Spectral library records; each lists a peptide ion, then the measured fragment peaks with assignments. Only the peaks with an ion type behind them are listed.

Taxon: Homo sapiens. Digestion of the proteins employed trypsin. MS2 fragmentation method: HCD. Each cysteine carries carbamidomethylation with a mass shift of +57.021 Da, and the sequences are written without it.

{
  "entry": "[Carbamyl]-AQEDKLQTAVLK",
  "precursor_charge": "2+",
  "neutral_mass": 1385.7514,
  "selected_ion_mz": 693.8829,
  "mzs": [1144.645, 1015.600, 940.449, 900.574, 856.419, 772.495, 728.350, 711.327, 710.339, 685.865, 685.358, 659.405, 642.388, 628.348, 627.858, 564.320, 531.349, 506.247, 479.235, 470.228, 450.794, 430.302, 400.219, 373.132, 359.264, 355.123, 260.197, 243.109, 242.186, 226.082, 215.114, 147.113, 130.086, 129.102, 115.051, 101.071],
  "intensities": [107, 98, 30, 68, 36, 202, 41, 81, 29, 94, 89, 121, 89, 119, 71, 29, 79, 31, 39, 39, 25, 90, 30, 39, 166, 29, 683, 224, 111, 100, 70, 803, 491, 999, 194, 363],
  "annotation": ["y10", "y9", "b8-NH3", "y8", "b7", "y7", "b6", "b6-NH3", "b6-H2O", "p-NH3++ isotope", "p-NH3++", "y6", "y6-NH3", "y11-NH3++", "y11-H2O++", "y10-NH3++", "y5", "b9-NH3++", "b8++", "b8-H2O++", "y8++", "y4", "int(QTAV)", "int(QED)", "y3", "b3-NH3", "y2", "b2", "y2-H2O", "b2-NH3", "a2", "y1", "y1-NH3", "y1-H2O", "b1", "imm Q"]
}
Assignment confidence: almost certain, 99%

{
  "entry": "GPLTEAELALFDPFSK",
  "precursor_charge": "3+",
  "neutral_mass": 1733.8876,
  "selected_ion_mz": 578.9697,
  "mzs": [1037.567, 995.541, 977.531, 924.483, 882.457, 864.446, 853.446, 811.420, 793.409, 783.426, 740.362, 722.356, 698.336, 680.325, 670.343, 641.318, 593.293, 575.279, 569.294, 551.283, 512.273, 498.254, 478.266, 460.256, 441.235, 431.177, 427.226, 381.212, 376.187, 370.685, 369.213, 360.155, 351.204, 332.161, 312.191, 302.134, 294.181, 268.166, 263.103, 261.160, 245.128, 240.171, 239.637, 235.108, 234.145, 233.165, 231.098, 217.134, 217.098, 216.134, 201.087, 185.129, 157.134, 155.082, 147.113, 130.086, 129.102, 127.087, 120.081],
  "intensities": [14, 29, 15, 106, 190, 106, 286, 182, 93, 18, 633, 13, 214, 110, 13, 15, 271, 21, 39, 43, 16, 30, 999, 56, 20, 12, 33, 42, 26, 22, 35, 21, 38, 50, 17, 17, 32, 30, 63, 38, 34, 11, 15, 35, 113, 94, 13, 39, 24, 34, 18, 46, 79, 41, 18, 13, 23, 32, 194],
  "annotation": ["y9", "b10", "b10-H2O", "y8", "b9", "b9-H2O", "y7", "b8", "b8-H2O", "a8", "y6", "y6-H2O", "b7", "b7-H2O", "a7", "int(PLTEAE)", "y5", "y5-H2O", "b6", "b6-H2O", "int(PLTEA)", "b5", "y4", "y4-H2O", "int(PLTE)", "int(TEAE)", "y7++", "y3", "int(LFD)", "y6++", "b4", "int(FDP)", "b4-H2O", "int(PFS)", "int(PLT)", "int(TEA)", "int(PLT-H2O)", "b3", "int(FD)", "int(LF)", "int(PF)", "a3", "y4++", "int(FS)", "y2", "int(LF-CO)", "int(TE)", "int(PF-CO)", "int(FS-H2O)", "y2-H2O", "int(EA)", "int(LA)", "int(LA-CO)", "b2", "y1", "y1-NH3", "y1-H2O", "a2", "imm F"]
}
Assignment confidence: almost certain, 99%